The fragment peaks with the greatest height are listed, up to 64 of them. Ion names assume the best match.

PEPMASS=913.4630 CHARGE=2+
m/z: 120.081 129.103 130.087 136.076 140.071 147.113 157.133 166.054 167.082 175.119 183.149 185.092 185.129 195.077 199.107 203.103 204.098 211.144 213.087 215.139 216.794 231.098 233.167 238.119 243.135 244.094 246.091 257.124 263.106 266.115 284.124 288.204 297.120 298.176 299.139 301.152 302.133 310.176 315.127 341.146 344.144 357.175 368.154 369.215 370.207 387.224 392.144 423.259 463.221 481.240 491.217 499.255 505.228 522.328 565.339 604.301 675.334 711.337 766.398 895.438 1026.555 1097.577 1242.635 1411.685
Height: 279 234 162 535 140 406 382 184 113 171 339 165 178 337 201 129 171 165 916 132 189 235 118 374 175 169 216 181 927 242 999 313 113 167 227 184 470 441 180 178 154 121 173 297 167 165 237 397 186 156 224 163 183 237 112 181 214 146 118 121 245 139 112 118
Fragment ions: y1 at 147.113, y2 at 310.176, y3 at 423.259, y4 at 522.328, y6 at 766.398, y8 at 1026.555, y9 at 1097.577, b2 at 231.098, b3 at 302.133, y1-H2O at 129.103, y1-NH3 at 130.087, b2-H2O at 213.087, b3-H2O at 284.124, b7-H2O at 711.337, a2 at 203.103, NAA internal at 257.124, ENA-H2O internal at 297.120, ENA internal at 315.127, EDV internal at 344.144, IEN internal at 357.175, NAAL internal at 370.207, FED internal at 392.144, FEDV internal at 491.217, LFED internal at 505.228, immonium F at 120.081, immonium Y at 136.076
Putative peptide: ETAIENAALFEDVIYK
Posterior probability: 99%
Other candidates: n/a
PTMs: none; Chemical formula: C83H128N18O28; Error: -1.7 ppm; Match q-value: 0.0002; Protein: Conjugal transfer protein (pilX8, B1VJ53); Residues: 11-26; Observed mass: 1824.911 Da; Order not fixed by the main ion series: E1-T2, I4-A7, L9-F10, E11-D12

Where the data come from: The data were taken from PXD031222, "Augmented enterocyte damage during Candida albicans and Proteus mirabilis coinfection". Species listed for the study: Candida albicans and Proteus mirabilis HI4320. Sample conditions: strain: HI4320; medium: KBM cell culture medium; treatment: none (unconditioned medium); time: 5 h. Protease for the digest: trypsin. Run on Q Exactive HF.